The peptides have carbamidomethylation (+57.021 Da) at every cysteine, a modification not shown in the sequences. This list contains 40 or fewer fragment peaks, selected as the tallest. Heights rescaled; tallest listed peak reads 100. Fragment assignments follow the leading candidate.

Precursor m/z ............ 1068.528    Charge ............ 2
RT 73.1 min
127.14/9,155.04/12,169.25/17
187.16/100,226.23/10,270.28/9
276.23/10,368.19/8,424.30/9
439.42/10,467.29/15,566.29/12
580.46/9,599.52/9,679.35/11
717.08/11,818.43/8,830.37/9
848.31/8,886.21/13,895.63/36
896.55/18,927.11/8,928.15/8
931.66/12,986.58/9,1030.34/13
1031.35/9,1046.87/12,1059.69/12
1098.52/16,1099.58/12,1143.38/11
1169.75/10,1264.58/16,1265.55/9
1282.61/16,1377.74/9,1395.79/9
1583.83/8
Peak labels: 187.16 is y2 +PA, 270.28 is b3 +IVG, 580.46 is b5 +YF, 679.35 is b6 +V, 1098.52 is b10, 1282.61 is b12 +PS, 1395.79 is b13 +I, 1583.83 is b15 +MG, 169.25 is y2-H2O, 1264.58 is b12-H2O, 1377.74 is b13-H2O, 1059.69 is parent-H2O++, 1099.58 is b10 isotope, 1265.55 is b12-H2O isotope
Peptide: IVGYFVSGCDPSIMGIGPVPA, probability 0.90
PTMs: only the fixed ones
Formula: C97H150N22O28S2
Matched intensity: 46%
Backbone bonds with an ion: 8 of 20
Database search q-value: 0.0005
Protein: 3-ketoacyl-CoA thiolase, mitochondrial (ACAA2, P42765)
Position in protein: 279-299
Species: Homo sapiens
Residues the ladder does not order: I1-G3, Y4-F5, S7-D10, P11-S12, M14-G15, I16-V19, P20-A21

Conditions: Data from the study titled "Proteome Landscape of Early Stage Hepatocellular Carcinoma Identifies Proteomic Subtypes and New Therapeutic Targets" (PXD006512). The specimen is from Homo sapiens. Digested with trypsin. The instrument in this experiment was Orbitrap Fusion; ions were fragmented by HCD. Fragments were measured at unit resolution, so match them within 0.5 m/z.